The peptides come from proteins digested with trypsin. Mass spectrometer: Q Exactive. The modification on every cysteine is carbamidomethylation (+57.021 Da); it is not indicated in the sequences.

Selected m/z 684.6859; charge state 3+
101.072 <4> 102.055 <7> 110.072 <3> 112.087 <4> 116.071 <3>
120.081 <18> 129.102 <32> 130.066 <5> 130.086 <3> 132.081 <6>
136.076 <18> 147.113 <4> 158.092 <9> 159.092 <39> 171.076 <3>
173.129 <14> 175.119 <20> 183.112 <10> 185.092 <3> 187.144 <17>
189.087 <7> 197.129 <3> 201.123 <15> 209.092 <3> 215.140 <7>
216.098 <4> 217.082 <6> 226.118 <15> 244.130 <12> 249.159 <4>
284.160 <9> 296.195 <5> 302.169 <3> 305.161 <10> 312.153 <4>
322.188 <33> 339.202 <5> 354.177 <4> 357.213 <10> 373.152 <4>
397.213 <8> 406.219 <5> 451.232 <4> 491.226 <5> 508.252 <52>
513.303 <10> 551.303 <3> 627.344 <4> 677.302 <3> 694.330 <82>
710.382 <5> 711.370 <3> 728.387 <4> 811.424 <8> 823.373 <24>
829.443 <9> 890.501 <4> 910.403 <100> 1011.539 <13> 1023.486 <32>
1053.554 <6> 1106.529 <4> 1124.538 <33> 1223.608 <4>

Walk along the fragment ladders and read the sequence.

For the precursor at m/z 684.6859 in charge state 3+, the neutral mass is 2051.036 Da.

The y ladder begins at 19.018 (water plus a proton) and is read from the C-terminus:
y1 175.119: +156.101 = R
y2 322.188: +147.069 = F
y3 451.232: +129.044 = E
y4 508.252: +57.020 = G
y5 694.330: +186.078 = W
y6 823.373: +129.043 = E
y7 910.403: +87.030 = S
y8 1023.486: +113.083 = L/I
y9 1124.538: +101.052 = T
y10 1223.608: +99.070 = V
Gap between the last y ion and the whole peptide (MH+): 828.44 = a gap, not read here

The b-ion series, read from the N-terminus, with a start of 1.007 (one proton):
b2 244.130: +243.123 = a gap that could be D + K, or R + S
b3 357.213: +113.083 = L/I
b? 513.303: +156.090 = a gap that could be R, or G + V
b? 627.344: +114.041 = N
b? 728.387: +101.043 = T
b? 829.443: +101.056 = T

The steps fix (243.123 Da)L(156.090 Da)NTTVTLSEWGEFR, where a mass stands for residues that they leave open. Read L as L or I.

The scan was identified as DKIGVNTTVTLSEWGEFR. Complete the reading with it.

243.123 = DK (calculated 243.122)
156.090 = GV (calculated 156.090)
Its calculated mass is 2051.032 Da, and the precursor gives 2051.036.

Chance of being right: 99%
Annotation: 910.403 (y7); 694.330 (y5); 508.252 (y4); 159.092 (W immonium); 1124.538 (y9); 322.188 (y2); 1023.486 (y8); 823.373 (y6); 175.119 (y1); 120.081 (F immonium); 187.144 (int TL-CO); 201.123 (int TV); 226.118 (y3^2+); 173.129 (int TV-CO); 1011.539 (b10-H2O); 244.130 (b2); 183.112 (int TV-H2O); 305.161 (y2-NH3); 357.213 (b3); 513.303 (b5); 829.443 (b8); 284.160 (int TTV-H2O); 158.092 (y1-NH3); 811.424 (b8-H2O); 397.213 (b4-NH3); 215.140 (int TL); 189.087 (int SE-CO); 102.055 (E immonium); 217.082 (int SE); 406.219 (b8-H2O^2+); 339.202 (b3-H2O); 491.226 (y4-NH3); 710.382 (b7-H2O); 627.344 (b6); 1223.608 (y10); 451.232 (y3); 728.387 (b7); 112.087 (R-NH3 immonium); 216.098 (int NT); 1106.529 (y9-H2O); 373.152 (int EWG); 677.302 (y5-NH3); 711.370 (b7-NH3); 197.129 (int TL-H2O); 302.169 (int TTV)